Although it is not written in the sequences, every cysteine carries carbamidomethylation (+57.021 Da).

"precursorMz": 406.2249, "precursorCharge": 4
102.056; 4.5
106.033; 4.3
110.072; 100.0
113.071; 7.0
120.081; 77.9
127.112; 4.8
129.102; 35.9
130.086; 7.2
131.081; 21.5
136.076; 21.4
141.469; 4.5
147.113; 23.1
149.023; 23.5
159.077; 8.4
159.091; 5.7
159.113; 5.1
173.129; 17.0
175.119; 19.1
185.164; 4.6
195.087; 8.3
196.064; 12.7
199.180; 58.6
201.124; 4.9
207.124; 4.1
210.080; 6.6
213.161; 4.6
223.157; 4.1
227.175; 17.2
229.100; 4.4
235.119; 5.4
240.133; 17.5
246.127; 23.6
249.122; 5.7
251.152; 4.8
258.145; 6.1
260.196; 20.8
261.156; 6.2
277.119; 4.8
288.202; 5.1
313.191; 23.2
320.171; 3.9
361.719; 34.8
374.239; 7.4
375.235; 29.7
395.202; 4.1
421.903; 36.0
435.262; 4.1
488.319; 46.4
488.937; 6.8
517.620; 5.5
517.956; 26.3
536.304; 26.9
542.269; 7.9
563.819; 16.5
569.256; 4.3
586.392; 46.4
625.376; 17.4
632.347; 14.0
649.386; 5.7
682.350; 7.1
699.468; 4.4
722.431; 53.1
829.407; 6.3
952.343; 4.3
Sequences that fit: {"ASSLHGSLFPHLSLR": "very high"}
Modifications: none
Chemical formula: C73H116N22O20
Calculated monoisotopic mass: 1620.8736 Da
Matched intensity: 55%
Backbone bonds with an ion: 10 of 14
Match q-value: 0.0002
Residues the ladder does not order: S3-L4, G6-F9
Identified fragments: imm H 110.072, imm F 120.081, y6 722.431, y4 488.319, y11(3+) 421.903, y6(2+) 361.719, y3 375.235, y5(2+) 313.191, a2 131.081, y1 175.119, GSL-H2O internal 240.133, y5 625.376, SL-CO internal 173.129, y10(2+) 563.819, y11(2+) 632.347, b2 159.077, HG internal 195.087, GSL internal 258.145, y14(3+) 517.620, PH internal 235.119, y2 288.202, SL internal 201.124, LH internal 251.152, PH-CO internal 207.124, LH-CO internal 223.157, SLHG internal 395.202

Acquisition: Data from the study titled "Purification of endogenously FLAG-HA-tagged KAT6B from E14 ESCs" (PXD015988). Material from Mus musculus was analysed. Experimental condition: strain: E14 embryonic stem cells; material: nuclear extract; genotype: endogenous N-terminal FLAG-HA-tagged Kat6b; treatment: FLAG affinity purification, bait KAT6B; extract: anti-FLAG pull-down eluate, in-gel trypsin digest. Proteolysis: trypsin. Spectra from Orbitrap Fusion Lumos, fragmentation method HCD.